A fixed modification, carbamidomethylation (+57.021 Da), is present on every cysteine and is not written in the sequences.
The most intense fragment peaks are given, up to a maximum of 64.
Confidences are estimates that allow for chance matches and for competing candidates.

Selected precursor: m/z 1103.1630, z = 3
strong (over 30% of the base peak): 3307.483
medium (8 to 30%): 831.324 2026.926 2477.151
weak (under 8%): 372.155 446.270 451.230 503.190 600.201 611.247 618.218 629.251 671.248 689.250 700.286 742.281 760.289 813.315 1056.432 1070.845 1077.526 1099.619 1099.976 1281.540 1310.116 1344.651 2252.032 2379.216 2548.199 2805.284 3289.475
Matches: {"AMDGQDAAAPQPGAPPHPSS[Phospho]PLTQQAMELEGK": "40%", "AMDGQDAAAPQPGAPPHPSSPLT[Phospho]QQAMELEGK": "10%", "AMDGQDAAAPQPGAPPHPS[Phospho]SPLTQQAMELEGK": "10%", "other": "40%"}
Neutral mass: 3306.467 Da
Fragment matches, taking the likeliest candidate: 451.23 = PQPGA internal, 503.19 = b5, 600.20 = b6-H2O, 618.22 = b6, 671.25 = b7-H2O, 689.25 = b7, 742.28 = b8-H2O, 760.29 = b8, 813.32 = b9-H2O, 831.32 = b9, 1056.43 = b11, 1077.53 = y21-H3PO4++, 1281.54 = b14, 1310.12 = y25++, 2026.93 = y18, 2252.03 = y21, 2477.15 = y23, 2548.20 = y24, 2805.28 = y27, 3307.48 = p

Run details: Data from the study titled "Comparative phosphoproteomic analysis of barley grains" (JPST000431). The study asks how abscisic acid signalling through protein phosphorylation changes during after-ripening, when barley seed dormancy is lost. Phosphoproteomes of embryos from barley grains were compared. Proteolysis: trypsin. Which instrument? TripleTOF 5600.